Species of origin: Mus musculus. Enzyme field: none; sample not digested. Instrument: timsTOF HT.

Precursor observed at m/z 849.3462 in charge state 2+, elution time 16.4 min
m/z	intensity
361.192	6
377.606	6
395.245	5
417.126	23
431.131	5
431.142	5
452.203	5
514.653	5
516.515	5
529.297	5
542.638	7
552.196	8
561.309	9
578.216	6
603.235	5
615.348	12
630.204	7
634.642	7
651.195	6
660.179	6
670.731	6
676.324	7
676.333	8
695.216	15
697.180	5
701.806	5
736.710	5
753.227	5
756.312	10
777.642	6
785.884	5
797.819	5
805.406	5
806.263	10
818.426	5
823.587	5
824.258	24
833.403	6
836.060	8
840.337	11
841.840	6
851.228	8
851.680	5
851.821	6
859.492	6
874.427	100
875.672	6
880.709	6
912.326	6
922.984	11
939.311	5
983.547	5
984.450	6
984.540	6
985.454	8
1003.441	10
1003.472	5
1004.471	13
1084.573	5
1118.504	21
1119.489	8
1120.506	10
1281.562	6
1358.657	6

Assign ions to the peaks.
676.32 y6, 874.43 y8, 1003.47 y9, 1118.50 y10, 1281.56 y11, 756.31 y13²⁺, 417.13 b4, 695.22 b6, 824.26 b7, 985.45 y9-H2O, 840.34 prec-H2O²⁺

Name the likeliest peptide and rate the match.
#1 ADDDYDEPTDSLDAR [very strong]

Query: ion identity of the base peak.
The peak at m/z 874.427 comes from y8, that is, the last 8 residues (PTDSLDAR), charge 1+.

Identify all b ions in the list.
b4, b6 and b7.

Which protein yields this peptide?
Fibrinogen beta chain (Fgb, Q8K0E8), residues 20 to 34.

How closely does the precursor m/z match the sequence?
The theoretical value, m/z 849.3423, yields a relative error of +4.6 ppm.